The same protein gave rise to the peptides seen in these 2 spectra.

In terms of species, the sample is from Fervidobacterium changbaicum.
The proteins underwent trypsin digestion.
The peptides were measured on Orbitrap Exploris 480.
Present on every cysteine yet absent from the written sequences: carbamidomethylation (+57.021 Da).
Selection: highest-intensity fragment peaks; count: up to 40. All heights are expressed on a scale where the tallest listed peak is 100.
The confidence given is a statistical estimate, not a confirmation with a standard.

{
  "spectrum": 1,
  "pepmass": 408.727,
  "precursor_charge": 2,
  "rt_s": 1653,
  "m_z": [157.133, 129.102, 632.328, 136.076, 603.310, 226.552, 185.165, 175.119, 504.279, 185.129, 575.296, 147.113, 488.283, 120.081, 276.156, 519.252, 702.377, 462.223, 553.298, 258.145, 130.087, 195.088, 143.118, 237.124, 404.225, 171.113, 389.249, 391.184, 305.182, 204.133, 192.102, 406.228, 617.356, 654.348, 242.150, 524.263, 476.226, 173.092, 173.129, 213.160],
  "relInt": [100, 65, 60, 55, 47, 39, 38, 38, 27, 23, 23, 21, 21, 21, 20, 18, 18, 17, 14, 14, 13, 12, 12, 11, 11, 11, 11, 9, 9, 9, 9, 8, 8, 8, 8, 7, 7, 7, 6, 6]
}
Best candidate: ALGIADEK [99%]
Peaks accounted for:
ion	m/z
y1-18	129.102
y1-17	130.087
y1	147.113
a2	157.133
b2	185.129
b3	242.150
y2-18	258.145
y2	276.156
y3	391.184
y4	462.223
y6	632.328

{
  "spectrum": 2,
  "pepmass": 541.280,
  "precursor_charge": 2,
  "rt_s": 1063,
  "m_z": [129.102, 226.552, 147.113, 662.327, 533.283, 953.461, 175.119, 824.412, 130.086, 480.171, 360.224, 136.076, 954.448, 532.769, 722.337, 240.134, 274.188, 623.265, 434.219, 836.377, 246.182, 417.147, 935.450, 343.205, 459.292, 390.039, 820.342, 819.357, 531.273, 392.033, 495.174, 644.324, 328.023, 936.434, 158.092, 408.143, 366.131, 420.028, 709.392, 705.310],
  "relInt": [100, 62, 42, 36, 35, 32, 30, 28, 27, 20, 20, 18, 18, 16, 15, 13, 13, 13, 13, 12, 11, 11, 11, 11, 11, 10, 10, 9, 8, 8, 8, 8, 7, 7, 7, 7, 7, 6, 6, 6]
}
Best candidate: KEDSYVNVK [99%]
Peaks accounted for:
ion	m/z
y1-18	129.102
y1-17	130.086
Imm-Y	136.076
y1	147.113
b2-18	240.134
y2	246.182
y3	360.224
DSY internal	366.131
y4	459.292
EDSY internal	495.174
prec-17(2+)	532.769
b5	623.265
b6-17	705.310
y6	709.392
b6	722.337
b7-17	819.357
y7	824.412
b7	836.377
b8	935.450
y8-17	936.434
y8	953.461

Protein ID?
Large ribosomal subunit protein uL4 (rplD, A0ABX5QRJ7).

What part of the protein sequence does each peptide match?
ALGIADEK (145-152), KEDSYVNVK (160-168).

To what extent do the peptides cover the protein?
Sequence coverage: 17/223 residues, 8%.